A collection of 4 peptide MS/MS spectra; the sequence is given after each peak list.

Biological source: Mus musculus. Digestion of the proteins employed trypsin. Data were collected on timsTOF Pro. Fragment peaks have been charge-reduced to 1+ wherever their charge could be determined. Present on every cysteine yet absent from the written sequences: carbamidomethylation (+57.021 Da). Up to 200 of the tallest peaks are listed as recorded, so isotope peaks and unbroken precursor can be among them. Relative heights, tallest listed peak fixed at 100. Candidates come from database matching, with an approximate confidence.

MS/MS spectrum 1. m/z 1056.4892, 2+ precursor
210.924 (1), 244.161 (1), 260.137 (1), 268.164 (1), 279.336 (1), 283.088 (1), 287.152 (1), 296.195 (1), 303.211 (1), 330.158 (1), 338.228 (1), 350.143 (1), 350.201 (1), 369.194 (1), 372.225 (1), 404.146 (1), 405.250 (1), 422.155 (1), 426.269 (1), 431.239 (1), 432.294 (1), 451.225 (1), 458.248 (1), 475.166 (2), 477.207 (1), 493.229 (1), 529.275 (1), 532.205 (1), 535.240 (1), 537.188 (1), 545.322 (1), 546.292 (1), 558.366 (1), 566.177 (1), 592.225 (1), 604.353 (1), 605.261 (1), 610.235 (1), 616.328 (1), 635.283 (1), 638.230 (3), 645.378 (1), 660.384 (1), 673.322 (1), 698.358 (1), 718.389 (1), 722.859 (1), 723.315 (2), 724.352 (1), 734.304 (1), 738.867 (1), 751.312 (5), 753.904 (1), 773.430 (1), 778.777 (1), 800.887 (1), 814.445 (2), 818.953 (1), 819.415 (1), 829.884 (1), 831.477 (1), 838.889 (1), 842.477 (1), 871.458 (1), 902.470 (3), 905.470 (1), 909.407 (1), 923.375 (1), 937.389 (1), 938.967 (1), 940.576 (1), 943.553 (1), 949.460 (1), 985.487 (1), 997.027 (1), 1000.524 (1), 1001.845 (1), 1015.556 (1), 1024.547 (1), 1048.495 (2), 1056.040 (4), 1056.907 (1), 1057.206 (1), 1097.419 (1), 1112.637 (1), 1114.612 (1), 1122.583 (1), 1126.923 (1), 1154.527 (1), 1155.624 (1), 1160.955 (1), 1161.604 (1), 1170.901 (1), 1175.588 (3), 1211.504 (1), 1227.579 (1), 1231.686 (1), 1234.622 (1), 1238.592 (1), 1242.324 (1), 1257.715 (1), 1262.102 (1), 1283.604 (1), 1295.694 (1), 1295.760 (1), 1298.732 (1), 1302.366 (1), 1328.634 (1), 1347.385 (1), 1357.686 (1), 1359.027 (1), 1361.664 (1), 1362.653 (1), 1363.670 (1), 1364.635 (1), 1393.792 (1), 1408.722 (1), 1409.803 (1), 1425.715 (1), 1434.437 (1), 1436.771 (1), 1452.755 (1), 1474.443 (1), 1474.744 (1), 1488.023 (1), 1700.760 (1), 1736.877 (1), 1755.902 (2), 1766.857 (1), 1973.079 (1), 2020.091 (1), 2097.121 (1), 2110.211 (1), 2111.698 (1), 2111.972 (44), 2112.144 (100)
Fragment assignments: [(431.24, "y3 +HFK"), (773.43, "y6 +QTL"), (902.47, "y7 +E"), (1015.56, "y8 +I"), (1175.59, "y9 +C"), (1361.66, "y10 +W"), (1474.74, "y11 +L"), (819.42, "y12(2+) +Y"), (1766.86, "y13 +E"), (475.17, "b4"), (638.23, "b5 +Y"), (751.31, "b6 +L"), (937.39, "b7 +W"), (1097.42, "b8 +C"), (610.24, "a5"), (723.32, "a6"), (2111.97, "prec")]
Shortlist:
* TDEEYLWCIEQTLHFK, probability 0.90
Elemental formula: C96H138N22O30S | Calculated monoisotopic mass: 2110.9670 Da | Error: -1.5 ppm | Intensity explained: 30% | Cleavages seen: 9 of 15 | Observed mass: 2110.964 Da | Cleavage: one end was not made by the enzyme | Order not shown by the fragments: T1-E3, Q11-L13, H14-K16

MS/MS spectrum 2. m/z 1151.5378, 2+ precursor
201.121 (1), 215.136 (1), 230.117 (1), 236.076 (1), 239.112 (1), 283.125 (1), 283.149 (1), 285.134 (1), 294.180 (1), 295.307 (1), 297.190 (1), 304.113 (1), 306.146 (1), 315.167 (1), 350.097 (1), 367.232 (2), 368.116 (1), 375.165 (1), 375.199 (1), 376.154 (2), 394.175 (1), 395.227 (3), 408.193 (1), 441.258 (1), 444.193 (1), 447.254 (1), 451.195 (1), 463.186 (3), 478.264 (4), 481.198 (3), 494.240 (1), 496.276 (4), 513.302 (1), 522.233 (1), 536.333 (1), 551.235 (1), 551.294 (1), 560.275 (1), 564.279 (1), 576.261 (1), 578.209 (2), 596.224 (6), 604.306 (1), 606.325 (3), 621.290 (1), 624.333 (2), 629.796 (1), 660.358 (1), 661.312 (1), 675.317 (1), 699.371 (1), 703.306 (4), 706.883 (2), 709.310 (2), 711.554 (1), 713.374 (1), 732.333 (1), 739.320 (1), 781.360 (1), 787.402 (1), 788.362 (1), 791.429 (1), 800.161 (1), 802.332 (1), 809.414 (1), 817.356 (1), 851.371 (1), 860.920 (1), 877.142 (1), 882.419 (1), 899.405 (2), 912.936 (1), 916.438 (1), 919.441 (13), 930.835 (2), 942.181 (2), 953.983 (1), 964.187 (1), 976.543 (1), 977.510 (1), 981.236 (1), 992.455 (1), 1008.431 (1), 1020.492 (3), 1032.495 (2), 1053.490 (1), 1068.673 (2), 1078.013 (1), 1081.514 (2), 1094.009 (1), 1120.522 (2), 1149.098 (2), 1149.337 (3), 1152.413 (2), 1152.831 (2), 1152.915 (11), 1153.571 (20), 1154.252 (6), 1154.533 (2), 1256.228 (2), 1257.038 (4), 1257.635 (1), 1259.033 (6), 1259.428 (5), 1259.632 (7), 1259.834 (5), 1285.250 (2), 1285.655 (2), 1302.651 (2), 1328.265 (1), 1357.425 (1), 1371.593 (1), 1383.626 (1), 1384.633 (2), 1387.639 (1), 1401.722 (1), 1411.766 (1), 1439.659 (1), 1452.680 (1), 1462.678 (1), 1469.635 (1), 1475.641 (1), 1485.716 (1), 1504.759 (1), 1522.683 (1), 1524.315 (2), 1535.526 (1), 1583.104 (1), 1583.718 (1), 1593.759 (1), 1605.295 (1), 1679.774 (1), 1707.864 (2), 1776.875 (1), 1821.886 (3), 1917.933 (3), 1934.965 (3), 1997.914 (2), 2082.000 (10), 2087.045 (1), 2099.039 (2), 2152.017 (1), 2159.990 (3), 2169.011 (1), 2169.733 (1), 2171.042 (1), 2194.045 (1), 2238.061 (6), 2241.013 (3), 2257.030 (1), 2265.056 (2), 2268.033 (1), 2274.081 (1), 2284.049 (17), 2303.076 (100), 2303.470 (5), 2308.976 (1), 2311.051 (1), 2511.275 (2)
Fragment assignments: [(368.12, "y3 +M(ox)SD"), (481.20, "y4 +L"), (596.22, "y5 +D"), (709.31, "y6 +L"), (919.44, "y8 +PL"), (1020.49, "y9 +T"), (1485.72, "y13"), (2159.99, "y18"), (306.15, "b3 +AAY"), (703.31, "b6 +SFY"), (817.36, "b7 +N"), (916.44, "b8 +V"), (1053.49, "b9 +H"), (1154.53, "b10 +T"), (1383.63, "b12 +QT"), (1593.76, "b14 +PL"), (1821.89, "b16 +LD"), (1934.97, "b17 +L"), (2082.00, "b18 +M(ox)"), (2169.01, "b19 +S"), (304.11, "y3-CH4SO"), (350.10, "y3-H2O"), (463.19, "y4-H2O"), (578.21, "y5-H2O"), (375.17, "b4-H2O"), (522.23, "b5-H2O"), (899.41, "b8-NH3"), (1462.68, "b13-H2O"), (732.33, "b13-NH3(2+)"), (1917.93, "b17-NH3"), (1032.50, "b18-H2O(2+)"), (2152.02, "b19-NH3"), (675.32, "a6"), (376.15, "internal DLM(ox)"), (699.37, "internal PLLDLM(ox)"), (1384.63, "b12 M+1")]
Shortlist:
* AAYSFYNVHTQTPLLDLM(ox)SD, probability 0.99
Elemental formula: C103H152N24O34S | Calculated monoisotopic mass: 2301.0623 Da | Error: -0.6 ppm | Intensity explained: 20% | Cleavages seen: 15 of 19 | Observed mass: 2301.061 Da | Cleavage: one end was not made by the enzyme | Order not shown by the fragments: S4-Y6, P13-L14

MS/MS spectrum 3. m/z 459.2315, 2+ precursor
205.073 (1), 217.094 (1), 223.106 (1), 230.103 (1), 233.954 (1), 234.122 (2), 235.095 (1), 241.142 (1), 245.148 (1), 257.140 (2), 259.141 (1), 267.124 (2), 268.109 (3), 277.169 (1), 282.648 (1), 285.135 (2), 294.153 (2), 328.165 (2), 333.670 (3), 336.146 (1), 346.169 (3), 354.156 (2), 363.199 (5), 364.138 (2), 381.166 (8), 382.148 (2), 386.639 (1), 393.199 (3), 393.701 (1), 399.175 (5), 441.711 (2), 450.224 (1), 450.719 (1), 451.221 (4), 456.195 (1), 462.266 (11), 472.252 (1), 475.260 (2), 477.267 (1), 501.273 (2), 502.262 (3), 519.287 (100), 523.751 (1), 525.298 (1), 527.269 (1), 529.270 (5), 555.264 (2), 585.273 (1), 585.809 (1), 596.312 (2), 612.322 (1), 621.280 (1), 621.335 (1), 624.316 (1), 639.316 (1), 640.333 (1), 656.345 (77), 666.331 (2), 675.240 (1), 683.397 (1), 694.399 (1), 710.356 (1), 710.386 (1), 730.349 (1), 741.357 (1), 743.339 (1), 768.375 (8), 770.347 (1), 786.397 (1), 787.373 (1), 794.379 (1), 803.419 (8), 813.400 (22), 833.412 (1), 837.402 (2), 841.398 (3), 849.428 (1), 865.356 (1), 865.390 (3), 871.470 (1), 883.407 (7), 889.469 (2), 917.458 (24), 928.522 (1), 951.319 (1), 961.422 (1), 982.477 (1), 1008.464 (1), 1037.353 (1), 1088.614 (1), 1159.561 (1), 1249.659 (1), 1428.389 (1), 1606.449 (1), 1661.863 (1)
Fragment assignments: [(363.20, "y3 +STR"), (462.27, "y4 +V"), (519.29, "y5 +G"), (656.35, "y6 +H"), (803.42, "y7 +F"), (399.18, "b3 +NFH"), (456.20, "b4 +G"), (555.26, "b5 +V"), (743.34, "b7 +ST"), (259.14, "y2-NH3"), (346.17, "y3-NH3"), (501.27, "y5-H2O"), (502.26, "y5-NH3"), (639.32, "y6-NH3"), (786.40, "y7-NH3"), (393.20, "y7-H2O(2+)"), (381.17, "b3-H2O"), (382.15, "b3-NH3"), (234.12, "a2"), (527.27, "a5"), (450.22, "prec-H2O(2+)"), (450.72, "prec-NH3(2+)"), (917.46, "prec"), (257.14, "internal FH-CO"), (285.14, "internal FH"), (294.15, "internal HGV"), (393.70, "y7-H2O(2+) M+1")]
Shortlist:
* NFHGVSTR, probability 0.99
Elemental formula: C39H60N14O12 | Calculated monoisotopic mass: 916.4515 Da | Error: -3.3 ppm | Intensity explained: 71% | Cleavages seen: 6 of 7 | Observed mass: 916.448 Da | Cleavage: one end was not made by the enzyme | Order not shown by the fragments: S6-T7

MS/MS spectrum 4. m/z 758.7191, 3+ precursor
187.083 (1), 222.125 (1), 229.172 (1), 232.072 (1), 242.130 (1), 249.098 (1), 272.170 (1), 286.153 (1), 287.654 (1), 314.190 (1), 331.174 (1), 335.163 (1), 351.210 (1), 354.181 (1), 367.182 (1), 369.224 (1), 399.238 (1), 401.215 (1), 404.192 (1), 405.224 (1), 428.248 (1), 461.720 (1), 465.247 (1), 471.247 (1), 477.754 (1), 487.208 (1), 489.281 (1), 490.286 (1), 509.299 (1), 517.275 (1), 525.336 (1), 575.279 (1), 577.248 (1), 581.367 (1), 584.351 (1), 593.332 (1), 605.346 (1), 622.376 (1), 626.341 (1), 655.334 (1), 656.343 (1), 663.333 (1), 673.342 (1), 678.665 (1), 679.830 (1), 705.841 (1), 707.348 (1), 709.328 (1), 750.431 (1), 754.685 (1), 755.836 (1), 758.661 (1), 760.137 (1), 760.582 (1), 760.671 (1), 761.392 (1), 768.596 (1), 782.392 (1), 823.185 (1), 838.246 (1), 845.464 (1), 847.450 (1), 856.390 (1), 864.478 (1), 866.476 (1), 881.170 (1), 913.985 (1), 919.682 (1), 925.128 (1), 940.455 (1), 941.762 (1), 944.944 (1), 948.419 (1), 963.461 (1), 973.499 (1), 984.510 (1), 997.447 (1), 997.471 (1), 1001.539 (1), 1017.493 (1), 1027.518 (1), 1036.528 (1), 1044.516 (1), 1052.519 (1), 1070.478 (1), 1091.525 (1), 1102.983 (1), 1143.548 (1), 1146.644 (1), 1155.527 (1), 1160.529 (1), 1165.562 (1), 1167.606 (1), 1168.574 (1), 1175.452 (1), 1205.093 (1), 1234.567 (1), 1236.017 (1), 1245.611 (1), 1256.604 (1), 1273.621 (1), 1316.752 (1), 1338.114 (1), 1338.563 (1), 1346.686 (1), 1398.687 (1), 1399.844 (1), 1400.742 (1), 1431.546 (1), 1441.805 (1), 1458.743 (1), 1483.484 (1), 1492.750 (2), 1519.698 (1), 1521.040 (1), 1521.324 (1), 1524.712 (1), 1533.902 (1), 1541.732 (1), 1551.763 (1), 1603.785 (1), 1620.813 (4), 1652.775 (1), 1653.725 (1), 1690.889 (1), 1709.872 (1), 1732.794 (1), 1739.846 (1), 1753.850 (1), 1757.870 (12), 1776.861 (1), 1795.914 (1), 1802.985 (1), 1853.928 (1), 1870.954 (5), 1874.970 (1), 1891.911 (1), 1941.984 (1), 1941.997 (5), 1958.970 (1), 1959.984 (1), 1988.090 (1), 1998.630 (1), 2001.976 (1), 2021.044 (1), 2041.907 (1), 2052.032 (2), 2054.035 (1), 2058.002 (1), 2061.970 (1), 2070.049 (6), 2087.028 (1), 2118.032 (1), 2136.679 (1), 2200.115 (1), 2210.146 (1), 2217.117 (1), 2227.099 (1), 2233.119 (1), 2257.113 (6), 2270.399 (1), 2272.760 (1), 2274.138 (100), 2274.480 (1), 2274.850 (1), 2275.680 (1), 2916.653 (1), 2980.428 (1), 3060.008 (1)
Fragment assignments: [(272.17, "y2 +PR"), (622.38, "y5 +PPR"), (750.43, "y6 +Q"), (864.48, "y7 +N"), (1001.54, "y8 +H"), (593.33, "y10(2+) +AL"), (673.34, "y11(2+) +C"), (1492.75, "y12 +F"), (1620.81, "y13 +Q"), (1757.87, "y14 +H"), (1870.95, "y15 +L"), (1942.00, "y16 +A"), (2070.05, "y17 +Q"), (2217.12, "y18 +F"), (404.19, "b4"), (517.28, "b5 +L"), (782.39, "b7 +HQ"), (1160.53, "b10 +FCA"), (1273.62, "b11 +L"), (705.84, "b12(2+) +H"), (1524.71, "b13 +N"), (1652.78, "b14 +Q"), (605.35, "y5-NH3"), (847.45, "y7-NH3"), (984.51, "y8-NH3"), (1603.79, "y13-NH3"), (1853.93, "y15-NH3"), (1732.79, "b15-NH3"), (489.28, "a5"), (1245.61, "a11"), (2274.14, "prec"), (351.21, "internal PPR")]
Shortlist:
* GFQALHQFCALHNQPPRPR, probability 0.90
Elemental formula: C101H152N34O25S | Calculated monoisotopic mass: 2273.1389 Da | Error: -1.5 ppm | Intensity explained: 77% | Cleavages seen: 15 of 18 | Observed mass: 2273.135 Da | Cleavage: one end was not made by the enzyme | Order not shown by the fragments: P15-R17, P18-R19